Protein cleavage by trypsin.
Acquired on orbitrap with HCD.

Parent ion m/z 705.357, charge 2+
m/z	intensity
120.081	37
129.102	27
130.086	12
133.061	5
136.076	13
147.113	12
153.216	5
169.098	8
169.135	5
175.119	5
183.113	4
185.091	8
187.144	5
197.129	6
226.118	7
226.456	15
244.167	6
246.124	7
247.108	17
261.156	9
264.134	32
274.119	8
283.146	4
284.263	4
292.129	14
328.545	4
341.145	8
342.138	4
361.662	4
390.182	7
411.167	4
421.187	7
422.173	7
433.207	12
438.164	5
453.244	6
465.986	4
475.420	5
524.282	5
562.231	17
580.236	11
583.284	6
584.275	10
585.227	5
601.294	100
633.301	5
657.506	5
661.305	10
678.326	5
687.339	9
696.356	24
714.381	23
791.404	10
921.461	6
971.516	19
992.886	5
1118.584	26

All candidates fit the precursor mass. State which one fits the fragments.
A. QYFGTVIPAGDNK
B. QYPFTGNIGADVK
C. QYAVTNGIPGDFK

Best fit: A
Matched b and y ions: 8 for A, 4 for B and 4 for C.

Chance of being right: 0.99
Fragment assignments:
m/z 147.113: y1
m/z 261.156: y2
m/z 433.207: y4
m/z 601.294: y6
m/z 714.381: y7
m/z 971.516: y10
m/z 1118.584: y11
m/z 292.129: b2
m/z 129.102: y1-H2O
m/z 130.086: y1-NH3
m/z 583.284: y6-H2O
m/z 274.119: b2-H2O
m/z 421.187: b3-H2O
m/z 422.173: b3-NH3
m/z 580.236: b5-NH3
m/z 678.326: b6-H2O
m/z 791.404: b7-H2O
m/z 264.134: a2
m/z 696.356: p-H2O++
m/z 169.098: int PA
m/z 226.118: int PAG
m/z 341.145: int PAGD
m/z 120.081: immonium F
m/z 136.076: immonium Y